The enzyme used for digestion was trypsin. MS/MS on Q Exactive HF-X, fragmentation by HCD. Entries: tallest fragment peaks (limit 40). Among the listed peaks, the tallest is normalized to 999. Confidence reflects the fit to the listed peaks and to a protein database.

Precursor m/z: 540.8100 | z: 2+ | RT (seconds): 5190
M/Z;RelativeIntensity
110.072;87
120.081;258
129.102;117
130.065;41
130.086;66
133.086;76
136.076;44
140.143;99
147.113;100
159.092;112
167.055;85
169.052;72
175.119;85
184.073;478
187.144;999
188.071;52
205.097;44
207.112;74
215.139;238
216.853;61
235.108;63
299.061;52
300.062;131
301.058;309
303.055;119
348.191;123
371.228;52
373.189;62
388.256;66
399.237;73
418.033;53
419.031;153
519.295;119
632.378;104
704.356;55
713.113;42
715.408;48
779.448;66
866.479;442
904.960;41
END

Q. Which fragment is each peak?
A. [(120.081, "Imm-F"), (129.102, "y1-H2O"), (130.086, "y1-NH3"), (147.113, "y1"), (187.144, "a2"), (207.112, "SF-CO internal"), (215.139, "b2"), (235.108, "SF internal"), (348.191, "LSF internal"), (371.228, "y3-NH3"), (373.189, "LMQ internal"), (388.256, "y3"), (519.295, "y4"), (632.378, "y5"), (779.448, "y6"), (866.479, "y7")]

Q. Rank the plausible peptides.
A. TLSFLMQLK (0.99)

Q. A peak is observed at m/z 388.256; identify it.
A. m/z 388.256 is due to y3, that is, the last 3 residues (QLK), charge 1+.

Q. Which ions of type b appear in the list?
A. b2.

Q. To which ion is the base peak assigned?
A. That peak, m/z 187.144, is a2: the first 2 residues (TL), charge 1+, minus CO.